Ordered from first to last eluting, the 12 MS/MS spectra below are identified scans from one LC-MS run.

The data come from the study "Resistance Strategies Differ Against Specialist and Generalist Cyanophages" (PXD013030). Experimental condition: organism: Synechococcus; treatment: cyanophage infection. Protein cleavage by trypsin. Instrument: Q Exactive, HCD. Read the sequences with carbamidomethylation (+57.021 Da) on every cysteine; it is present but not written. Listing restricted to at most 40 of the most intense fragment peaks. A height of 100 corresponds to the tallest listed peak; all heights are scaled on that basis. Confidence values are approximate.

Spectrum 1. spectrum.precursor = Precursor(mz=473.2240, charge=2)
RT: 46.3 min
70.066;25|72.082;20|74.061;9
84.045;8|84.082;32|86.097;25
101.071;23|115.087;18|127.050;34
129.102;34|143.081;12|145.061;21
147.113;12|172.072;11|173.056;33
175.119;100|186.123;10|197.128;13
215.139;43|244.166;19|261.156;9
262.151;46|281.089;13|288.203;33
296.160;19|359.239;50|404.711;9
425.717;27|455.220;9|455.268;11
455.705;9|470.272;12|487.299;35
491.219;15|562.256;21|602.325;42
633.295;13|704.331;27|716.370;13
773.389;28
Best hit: GDGNDQAIR (prob. 99%)
Share of listed intensity explained: 46%; Precursor neutral mass: 944.433 Da
Fragment annotation:
m/z 175.119: y1
m/z 288.203: y2
m/z 359.239: y3
m/z 487.299: y4
m/z 602.325: y5
m/z 716.370: y6
m/z 773.389: y7
m/z 173.056: b2
m/z 470.272: y4-NH3
m/z 145.061: a2
m/z 172.072: GN internal
m/z 84.045: Imm-Q-NH3
m/z 86.097: Imm-L/I
m/z 101.071: Imm-Q

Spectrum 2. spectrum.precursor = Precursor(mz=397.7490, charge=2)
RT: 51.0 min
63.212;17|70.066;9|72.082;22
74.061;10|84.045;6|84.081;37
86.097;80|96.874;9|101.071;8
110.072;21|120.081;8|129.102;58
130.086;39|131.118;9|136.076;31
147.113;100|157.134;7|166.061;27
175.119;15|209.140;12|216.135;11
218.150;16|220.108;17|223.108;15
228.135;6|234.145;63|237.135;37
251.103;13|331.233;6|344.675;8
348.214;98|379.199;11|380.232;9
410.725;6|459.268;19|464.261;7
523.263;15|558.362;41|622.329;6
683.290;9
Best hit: VHGGILAK (prob. 99%)
Share of listed intensity explained: 62%; Precursor neutral mass: 793.483 Da
Fragment annotation:
m/z 147.113: y1
m/z 218.150: y2
m/z 331.233: y3
m/z 558.362: y6
m/z 348.214: y7++
m/z 237.135: b2
m/z 464.261: b5
m/z 129.102: y1-H2O
m/z 130.086: y1-NH3
m/z 209.140: a2
m/z 228.135: GGI internal
m/z 72.082: Imm-V
m/z 84.081: Imm-K-NH3
m/z 86.097: Imm-L/I
m/z 110.072: Imm-H

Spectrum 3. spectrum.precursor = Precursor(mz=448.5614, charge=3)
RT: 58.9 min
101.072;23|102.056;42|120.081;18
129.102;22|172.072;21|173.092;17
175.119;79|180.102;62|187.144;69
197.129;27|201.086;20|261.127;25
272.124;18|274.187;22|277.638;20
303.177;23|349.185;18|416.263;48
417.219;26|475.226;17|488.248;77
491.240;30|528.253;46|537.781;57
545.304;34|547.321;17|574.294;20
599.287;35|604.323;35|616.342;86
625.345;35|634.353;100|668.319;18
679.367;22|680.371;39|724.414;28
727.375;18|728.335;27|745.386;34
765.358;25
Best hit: DRQQAEAELQR (prob. 99%)
Share of listed intensity explained: 37%; Precursor neutral mass: 1342.662 Da
Fragment annotation:
m/z 175.119: y1
m/z 303.177: y2
m/z 416.263: y3
m/z 545.304: y4
m/z 616.342: y5
m/z 745.386: y6
m/z 528.253: b4
m/z 599.287: b5
m/z 728.335: b6
m/z 727.375: y6-H2O
m/z 272.124: AEA internal
m/z 101.072: Imm-Q
m/z 102.056: Imm-E

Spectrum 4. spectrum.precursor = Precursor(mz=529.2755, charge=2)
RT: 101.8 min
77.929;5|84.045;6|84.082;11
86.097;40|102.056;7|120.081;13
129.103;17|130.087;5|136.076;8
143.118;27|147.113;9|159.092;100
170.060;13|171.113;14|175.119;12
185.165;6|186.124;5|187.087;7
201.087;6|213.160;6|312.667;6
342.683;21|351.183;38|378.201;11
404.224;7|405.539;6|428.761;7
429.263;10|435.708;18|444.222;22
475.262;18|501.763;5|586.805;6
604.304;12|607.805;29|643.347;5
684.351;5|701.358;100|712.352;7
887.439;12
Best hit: AVWPEAASAR (prob. 99%)
Share of listed intensity explained: 60%; Precursor neutral mass: 1056.536 Da
Fragment annotation:
m/z 175.119: y1
m/z 404.224: y4
m/z 475.262: y5
m/z 604.304: y6
m/z 701.358: y7
m/z 351.183: y7++
m/z 887.439: y8
m/z 444.222: y8++
m/z 171.113: b2
m/z 435.708: y8-NH3++
m/z 143.118: a2
m/z 201.087: EA internal
m/z 84.045: Imm-E-H2O
m/z 102.056: Imm-E
m/z 159.092: Imm-W

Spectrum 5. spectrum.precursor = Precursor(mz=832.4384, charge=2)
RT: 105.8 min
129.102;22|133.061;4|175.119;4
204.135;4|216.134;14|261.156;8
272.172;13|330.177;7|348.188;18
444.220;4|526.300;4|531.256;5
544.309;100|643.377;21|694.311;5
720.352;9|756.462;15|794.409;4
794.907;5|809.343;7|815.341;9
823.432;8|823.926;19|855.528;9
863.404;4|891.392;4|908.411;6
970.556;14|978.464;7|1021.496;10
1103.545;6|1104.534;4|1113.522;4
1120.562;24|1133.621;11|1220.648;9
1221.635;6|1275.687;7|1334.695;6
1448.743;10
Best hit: SKNNSYDVIVPVSGGK (prob. 99%)
Share of listed intensity explained: 82%; Precursor neutral mass: 1662.862 Da
Fragment annotation:
m/z 204.135: y2
m/z 261.156: y3
m/z 348.188: y4
m/z 544.309: y6
m/z 643.377: y7
m/z 756.462: y8
m/z 855.528: y9
m/z 970.556: y10
m/z 1133.621: y11
m/z 1220.648: y12
m/z 1334.695: y13
m/z 1448.743: y14
m/z 216.134: b2
m/z 330.177: b3
m/z 444.220: b4
m/z 531.256: b5
m/z 694.311: b6
m/z 809.343: b7
m/z 908.411: b8
m/z 1021.496: b9
m/z 1120.562: b10
m/z 129.102: y1-H2O
m/z 526.300: y6-H2O
m/z 891.392: b8-NH3
m/z 1103.545: b10-NH3
m/z 823.432: p-H2O++
m/z 823.926: p-NH3++

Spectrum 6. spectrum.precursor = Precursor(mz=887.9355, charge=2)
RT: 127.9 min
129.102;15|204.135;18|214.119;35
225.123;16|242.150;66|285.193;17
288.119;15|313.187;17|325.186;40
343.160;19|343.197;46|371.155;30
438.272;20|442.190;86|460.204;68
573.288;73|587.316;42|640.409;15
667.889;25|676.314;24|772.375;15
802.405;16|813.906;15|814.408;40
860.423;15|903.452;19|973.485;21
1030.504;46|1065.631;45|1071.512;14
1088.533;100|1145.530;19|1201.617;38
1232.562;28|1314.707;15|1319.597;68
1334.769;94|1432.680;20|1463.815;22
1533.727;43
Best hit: IQTISSDGPTVDDIEGK (prob. 90%)
Share of listed intensity explained: 38%; Precursor neutral mass: 1773.856 Da
Fragment annotation:
m/z 204.135: y2
m/z 676.314: y6
m/z 973.485: y9
m/z 1030.504: y10
m/z 1145.530: y11
m/z 1232.562: y12
m/z 1319.597: y13
m/z 1432.680: y14
m/z 1533.727: y15
m/z 242.150: b2
m/z 343.197: b3
m/z 129.102: y1-H2O
m/z 225.123: b2-NH3
m/z 325.186: b3-H2O
m/z 438.272: b4-H2O
m/z 371.155: DGPT internal

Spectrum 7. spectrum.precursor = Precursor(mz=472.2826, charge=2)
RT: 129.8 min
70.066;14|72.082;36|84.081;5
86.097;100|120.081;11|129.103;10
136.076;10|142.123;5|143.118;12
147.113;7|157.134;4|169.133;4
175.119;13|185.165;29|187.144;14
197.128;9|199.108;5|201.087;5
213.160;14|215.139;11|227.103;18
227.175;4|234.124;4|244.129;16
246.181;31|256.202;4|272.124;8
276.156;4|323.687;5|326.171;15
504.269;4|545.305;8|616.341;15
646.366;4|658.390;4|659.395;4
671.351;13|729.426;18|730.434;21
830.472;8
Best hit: LTLAQLER (prob. 99%)
Share of listed intensity explained: 37%; Precursor neutral mass: 942.551 Da
Fragment annotation:
m/z 175.119: y1
m/z 545.305: y4
m/z 616.341: y5
m/z 729.426: y6
m/z 830.472: y7
m/z 215.139: b2
m/z 197.128: b2-H2O
m/z 187.144: a2
m/z 86.097: Imm-L/I

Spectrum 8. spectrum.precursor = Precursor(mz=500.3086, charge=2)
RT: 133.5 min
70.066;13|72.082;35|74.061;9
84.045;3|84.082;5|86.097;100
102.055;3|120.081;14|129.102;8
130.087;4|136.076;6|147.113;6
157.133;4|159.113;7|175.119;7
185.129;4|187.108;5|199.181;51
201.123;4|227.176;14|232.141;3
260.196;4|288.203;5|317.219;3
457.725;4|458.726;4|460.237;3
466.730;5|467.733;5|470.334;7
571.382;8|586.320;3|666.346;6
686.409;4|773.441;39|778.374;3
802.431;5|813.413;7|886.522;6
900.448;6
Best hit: LLSDTPLLK (prob. 99%)
Share of listed intensity explained: 65%; Precursor neutral mass: 998.603 Da
Fragment annotation:
m/z 147.113: y1
m/z 260.196: y2
m/z 470.334: y4
m/z 571.382: y5
m/z 686.409: y6
m/z 773.441: y7
m/z 886.522: y8
m/z 227.176: b2
m/z 129.102: y1-H2O
m/z 130.087: y1-NH3
m/z 199.181: a2
m/z 201.123: LS internal
m/z 70.066: Imm-P
m/z 74.061: Imm-T
m/z 84.082: Imm-K-NH3
m/z 86.097: Imm-L/I

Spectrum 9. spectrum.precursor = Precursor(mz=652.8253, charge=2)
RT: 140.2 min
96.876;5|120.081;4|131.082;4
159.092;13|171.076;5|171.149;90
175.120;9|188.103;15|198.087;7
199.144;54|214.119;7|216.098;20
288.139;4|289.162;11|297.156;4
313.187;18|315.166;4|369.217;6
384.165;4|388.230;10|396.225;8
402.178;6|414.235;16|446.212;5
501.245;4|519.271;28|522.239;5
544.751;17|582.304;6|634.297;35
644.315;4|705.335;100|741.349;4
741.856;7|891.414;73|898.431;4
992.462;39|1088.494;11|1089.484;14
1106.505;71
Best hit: VVNTWADMVNR (prob. 99%)
Share of listed intensity explained: 94%; Precursor neutral mass: 1303.636 Da
Fragment annotation:
m/z 175.120: y1
m/z 289.162: y2
m/z 388.230: y3
m/z 519.271: y4
m/z 634.297: y5
m/z 705.335: y6
m/z 891.414: y7
m/z 446.212: y7++
m/z 992.462: y8
m/z 1106.505: y9
m/z 199.144: b2
m/z 313.187: b3
m/z 414.235: b4
m/z 1088.494: y9-H2O
m/z 1089.484: y9-NH3
m/z 544.751: y9-H2O++
m/z 396.225: b4-H2O
m/z 582.304: b5-H2O
m/z 171.149: a2
m/z 644.315: p-NH3++
m/z 188.103: NT-CO internal
m/z 198.087: NT-H2O internal
m/z 214.119: VN internal
m/z 216.098: NT internal
m/z 297.156: VNT-H2O internal
m/z 315.166: VNT internal
m/z 384.165: NTW-H2O internal
m/z 402.178: NTW internal
m/z 501.245: VNTW internal
m/z 159.092: Imm-W

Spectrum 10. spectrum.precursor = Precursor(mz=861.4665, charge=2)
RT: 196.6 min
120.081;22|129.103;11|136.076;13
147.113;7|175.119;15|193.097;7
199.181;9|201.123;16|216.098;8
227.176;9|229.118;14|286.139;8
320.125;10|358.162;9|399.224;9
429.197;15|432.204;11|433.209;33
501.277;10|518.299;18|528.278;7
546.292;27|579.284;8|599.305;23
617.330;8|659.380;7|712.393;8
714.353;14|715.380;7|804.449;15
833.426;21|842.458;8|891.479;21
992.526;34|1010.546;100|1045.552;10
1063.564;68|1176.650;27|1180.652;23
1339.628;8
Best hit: LGFDLIATSGTADVLTK (prob. 90%)
Share of listed intensity explained: 55%; Precursor neutral mass: 1720.918 Da
Fragment annotation:
m/z 147.113: y1
m/z 804.449: y8
m/z 891.479: y9
m/z 992.526: y10
m/z 1063.564: y11
m/z 1176.650: y12
m/z 433.209: b4
m/z 546.292: b5
m/z 659.380: b6
m/z 129.103: y1-H2O
m/z 1045.552: y11-H2O
m/z 528.278: b5-H2O
m/z 518.299: a5
m/z 199.181: LI-CO internal
m/z 201.123: DL-CO internal
m/z 227.176: LI internal
m/z 229.118: DL internal
m/z 286.139: ADV internal
m/z 320.125: GFD internal
m/z 399.224: ADVL internal
m/z 120.081: Imm-F

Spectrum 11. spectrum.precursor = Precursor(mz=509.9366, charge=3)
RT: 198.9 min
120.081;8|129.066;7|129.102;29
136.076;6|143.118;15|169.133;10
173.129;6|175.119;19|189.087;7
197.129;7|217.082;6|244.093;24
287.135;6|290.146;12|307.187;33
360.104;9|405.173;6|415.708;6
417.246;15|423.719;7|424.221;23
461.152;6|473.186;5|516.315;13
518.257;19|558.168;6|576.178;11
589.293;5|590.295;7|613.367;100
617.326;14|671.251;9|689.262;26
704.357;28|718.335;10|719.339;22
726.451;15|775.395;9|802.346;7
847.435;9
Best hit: DTDEDLILPVLER (prob. 99%)
Share of listed intensity explained: 53%; Precursor neutral mass: 1526.788 Da
Fragment annotation:
m/z 175.119: y1
m/z 417.246: y3
m/z 516.315: y4
m/z 613.367: y5
m/z 307.187: y5++
m/z 726.451: y6
m/z 217.082: b2
m/z 461.152: b4
m/z 576.178: b5
m/z 689.262: b6
m/z 802.346: b7
m/z 287.135: y2-NH3
m/z 558.168: b5-H2O
m/z 671.251: b6-H2O
m/z 189.087: a2
m/z 169.133: PV-CO internal
m/z 197.129: PV internal
m/z 360.104: DED internal
m/z 473.186: DEDL internal

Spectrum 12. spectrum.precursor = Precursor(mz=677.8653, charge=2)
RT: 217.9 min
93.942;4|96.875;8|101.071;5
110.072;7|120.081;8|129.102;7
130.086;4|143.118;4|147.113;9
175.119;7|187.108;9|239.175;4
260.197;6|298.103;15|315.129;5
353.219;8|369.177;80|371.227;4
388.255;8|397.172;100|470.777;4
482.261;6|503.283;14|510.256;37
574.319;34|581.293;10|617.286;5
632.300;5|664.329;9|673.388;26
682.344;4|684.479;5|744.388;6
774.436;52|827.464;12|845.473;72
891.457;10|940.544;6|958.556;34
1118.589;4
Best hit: [Gln->pyro-Glu]-QADVLATVADQLK (prob. 99%)
Share of listed intensity explained: 86%; Precursor neutral mass: 1353.716 Da
Fragment annotation:
m/z 147.113: y1
m/z 260.197: y2
m/z 388.255: y3
m/z 503.283: y4
m/z 574.319: y5
m/z 673.388: y6
m/z 774.436: y7
m/z 845.473: y8
m/z 958.556: y9
m/z 298.103: b3
m/z 397.172: b4
m/z 510.256: b5
m/z 581.293: b6
m/z 682.344: b7
m/z 129.102: y1-H2O
m/z 130.086: y1-NH3
m/z 371.227: y3-NH3
m/z 827.464: y8-H2O
m/z 940.544: y9-H2O
m/z 470.777: y9-H2O++
m/z 664.329: b7-H2O
m/z 369.177: a4
m/z 482.261: a5
m/z 315.129: ADQ internal
m/z 101.071: Imm-Q